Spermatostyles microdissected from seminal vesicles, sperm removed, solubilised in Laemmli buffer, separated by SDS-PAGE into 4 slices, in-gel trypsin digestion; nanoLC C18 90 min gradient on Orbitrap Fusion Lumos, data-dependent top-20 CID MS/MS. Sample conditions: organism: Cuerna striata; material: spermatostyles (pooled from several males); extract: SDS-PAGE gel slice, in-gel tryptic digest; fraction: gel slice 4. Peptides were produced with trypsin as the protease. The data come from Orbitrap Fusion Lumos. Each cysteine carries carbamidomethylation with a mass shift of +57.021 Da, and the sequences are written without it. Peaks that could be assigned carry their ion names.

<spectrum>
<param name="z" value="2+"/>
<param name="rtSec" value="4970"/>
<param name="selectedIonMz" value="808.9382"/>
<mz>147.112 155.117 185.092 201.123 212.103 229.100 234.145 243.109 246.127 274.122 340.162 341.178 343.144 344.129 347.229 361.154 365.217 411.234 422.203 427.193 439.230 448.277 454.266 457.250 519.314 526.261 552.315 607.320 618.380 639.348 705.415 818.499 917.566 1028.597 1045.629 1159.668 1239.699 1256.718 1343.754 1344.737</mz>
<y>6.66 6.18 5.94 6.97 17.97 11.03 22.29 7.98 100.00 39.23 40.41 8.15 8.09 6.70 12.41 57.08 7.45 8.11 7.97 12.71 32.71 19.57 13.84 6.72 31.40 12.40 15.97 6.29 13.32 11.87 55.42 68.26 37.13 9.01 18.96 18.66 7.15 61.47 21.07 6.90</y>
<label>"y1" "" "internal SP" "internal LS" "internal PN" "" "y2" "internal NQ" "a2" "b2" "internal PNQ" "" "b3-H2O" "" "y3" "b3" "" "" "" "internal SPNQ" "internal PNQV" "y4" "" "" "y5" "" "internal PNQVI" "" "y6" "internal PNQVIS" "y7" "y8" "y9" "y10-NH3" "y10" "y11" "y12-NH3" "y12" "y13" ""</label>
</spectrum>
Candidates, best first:
1) CLSPNQVISVATLSK 99%
Mods: only the fixed ones
Molecular formula: C69H121N19O23S
Calculated mass: 1615.8603 Da
From protein: Cytosol aminopeptidase domain-containing protein (g.27273, A0A1B6GLC1)
Residues: 292-306
Precursor neutral mass: 1615.862 Da
Cleavage: one end was not made by the enzyme